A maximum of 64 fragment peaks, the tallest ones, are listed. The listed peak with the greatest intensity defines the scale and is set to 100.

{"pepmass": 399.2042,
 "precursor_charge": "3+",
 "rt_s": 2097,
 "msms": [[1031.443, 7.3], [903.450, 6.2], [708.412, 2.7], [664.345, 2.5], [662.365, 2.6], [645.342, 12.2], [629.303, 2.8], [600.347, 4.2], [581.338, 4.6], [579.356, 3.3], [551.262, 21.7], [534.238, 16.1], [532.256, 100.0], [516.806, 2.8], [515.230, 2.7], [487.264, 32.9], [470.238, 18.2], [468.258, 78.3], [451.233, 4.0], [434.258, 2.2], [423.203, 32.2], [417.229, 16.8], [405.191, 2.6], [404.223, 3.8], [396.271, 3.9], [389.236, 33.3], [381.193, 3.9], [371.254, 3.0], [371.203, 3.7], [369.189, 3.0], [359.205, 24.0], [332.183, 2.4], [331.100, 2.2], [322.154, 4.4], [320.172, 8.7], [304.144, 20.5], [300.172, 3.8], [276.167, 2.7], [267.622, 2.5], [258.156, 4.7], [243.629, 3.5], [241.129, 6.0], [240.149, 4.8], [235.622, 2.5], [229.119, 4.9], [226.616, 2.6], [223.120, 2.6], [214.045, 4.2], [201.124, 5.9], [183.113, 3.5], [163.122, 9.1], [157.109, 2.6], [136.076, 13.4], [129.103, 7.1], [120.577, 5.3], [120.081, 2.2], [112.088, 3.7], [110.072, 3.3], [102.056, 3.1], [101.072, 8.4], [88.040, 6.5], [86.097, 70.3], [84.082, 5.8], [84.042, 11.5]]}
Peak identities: {"b3 +KM(ox)F": 423.203, "b4 +Q": 551.262, "b5 +I": 664.345, "b7++ +QF": 470.238, "y1-H2O": 102.056, "b3-CH4SO": 359.205, "b3-H2O": 405.191, "b4-CH4SO": 487.264, "b4-NH3": 534.238, "b4-NH3++": 267.622, "b5-CH4SO": 600.347, "Imm-Q-NH3": 84.042, "Imm-K-NH3": 84.082, "Imm-L/I": 86.097, "Imm-Q": 101.072, "Imm-H": 110.072, "Imm-F": 120.081}
Rank 1: KM(ox)FQIQFHT
Certainty: very likely, 95%
Close rivals: none
Modifications: oxidation on M2; Molecular formula: C55H82N14O14S; Calculated monoisotopic mass: 1194.5856 Da; Mass error: +4.3 ppm; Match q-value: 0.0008; Species: Homo sapiens; Observed mass: 1194.591 Da

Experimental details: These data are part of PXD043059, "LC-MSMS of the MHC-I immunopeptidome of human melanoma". Species sampled: Homo sapiens. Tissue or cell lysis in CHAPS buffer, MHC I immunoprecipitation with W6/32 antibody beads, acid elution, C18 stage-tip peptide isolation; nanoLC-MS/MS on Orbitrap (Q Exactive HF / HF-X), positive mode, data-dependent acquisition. Experimental condition: extract: MHC class I immunoprecipitated peptides. The peptides went into the measurement without being digested by a protease.